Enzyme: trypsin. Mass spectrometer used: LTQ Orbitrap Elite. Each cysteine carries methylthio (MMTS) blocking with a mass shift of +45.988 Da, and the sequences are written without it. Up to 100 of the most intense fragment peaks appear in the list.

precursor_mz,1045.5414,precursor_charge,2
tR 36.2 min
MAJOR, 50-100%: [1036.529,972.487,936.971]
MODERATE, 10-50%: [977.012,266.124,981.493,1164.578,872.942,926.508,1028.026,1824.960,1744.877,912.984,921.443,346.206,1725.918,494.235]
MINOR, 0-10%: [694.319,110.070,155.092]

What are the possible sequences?
HQVEAEQVSRPQQQVQAK 0.99

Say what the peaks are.
346.206 = y3+ | 926.508 = y8+ | 1824.960 = y16+ | 912.984 = y16++ | 977.012 = y17++ | 266.124 = b2+ | 494.235 = b4+ | 694.319 = b6+ | 921.443 = b8+ | 1164.578 = b10+ | 1744.877 = b15+ | 872.942 = b15++ | 936.971 = b16++ | 972.487 = b17++ | 1036.529 = p-H2O++ | 110.070 = immonium H

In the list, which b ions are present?
b2, b4, b6, b8, b10, b15, b16 and b17.

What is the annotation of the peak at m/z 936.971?
Peak m/z 936.971 -> b16++: the first 16 residues (HQVEAEQVSRPQQQVQ), charge 2+.

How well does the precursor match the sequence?
The error is +0.9 ppm, given a calculated m/z of 1045.5405.

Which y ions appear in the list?
y3, y8, y16 and y17.